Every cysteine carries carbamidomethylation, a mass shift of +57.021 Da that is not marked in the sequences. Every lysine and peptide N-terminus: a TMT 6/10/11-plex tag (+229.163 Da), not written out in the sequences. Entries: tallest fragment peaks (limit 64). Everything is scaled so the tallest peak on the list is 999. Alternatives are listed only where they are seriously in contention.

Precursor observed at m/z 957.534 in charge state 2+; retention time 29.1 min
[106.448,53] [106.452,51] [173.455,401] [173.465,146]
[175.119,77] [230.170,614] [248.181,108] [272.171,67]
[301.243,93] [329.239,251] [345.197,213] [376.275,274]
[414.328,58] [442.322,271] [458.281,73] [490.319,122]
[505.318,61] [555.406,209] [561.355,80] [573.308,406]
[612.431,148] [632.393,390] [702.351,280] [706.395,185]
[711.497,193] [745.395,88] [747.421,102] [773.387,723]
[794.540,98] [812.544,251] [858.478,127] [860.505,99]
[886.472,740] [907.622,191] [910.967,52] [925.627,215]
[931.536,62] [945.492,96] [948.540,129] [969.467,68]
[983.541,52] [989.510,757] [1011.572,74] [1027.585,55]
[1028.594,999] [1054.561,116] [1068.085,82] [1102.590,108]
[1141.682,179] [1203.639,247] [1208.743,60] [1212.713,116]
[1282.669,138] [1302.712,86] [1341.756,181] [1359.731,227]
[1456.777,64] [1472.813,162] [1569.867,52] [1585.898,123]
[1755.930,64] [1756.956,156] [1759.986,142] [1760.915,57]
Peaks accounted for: [(376.275, "y_1 +K"), (490.319, "y_2 +N"), (561.355, "y_3 +A"), (632.393, "y_4 +A"), (747.421, "y_5 +D"), (860.505, "y_6 +L"), (931.536, "y_7 +A"), (1028.594, "y_8 +P"), (1141.682, "y_9 +L"), (1212.713, "y_10 +A"), (1341.756, "y_11 +E"), (1456.777, "y_12 +D"), (1569.867, "y_13 +L"), (345.197, "b_1 +D"), (458.281, "b_2 +L"), (573.308, "b_3 +D"), (702.351, "b_4 +E"), (773.387, "b_5 +A"), (886.472, "b_6 +L"), (1054.561, "b_8 +PA"), (1282.669, "b_10 +LD"), (1011.572, "y_8-NH3"), (745.395, "a_5"), (858.478, "a_6"), (230.170, "cleaved tag")]
Putative peptide: DLDEALPALDAANK (high)
PTMs: only the fixed ones
Theoretical neutral mass: 1913.0512 Da
Matched intensity: 52%
Cleavages seen: 13 of 13
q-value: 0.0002
Source protein: Dynein axonemal heavy chain 6 (DNAH6, Q9C0G6)
Residues: 2772-2785
Residues whose order the peaks leave open: none

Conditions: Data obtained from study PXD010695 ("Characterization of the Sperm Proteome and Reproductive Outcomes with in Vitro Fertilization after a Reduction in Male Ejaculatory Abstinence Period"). The biological material was derived from Homo sapiens. Recorded for this sample: material: sperm from semen; clinical group: normal. The protein sample was treated with trypsin for digestion. The instrument was Orbitrap Fusion, and the fragmentation method was HCD.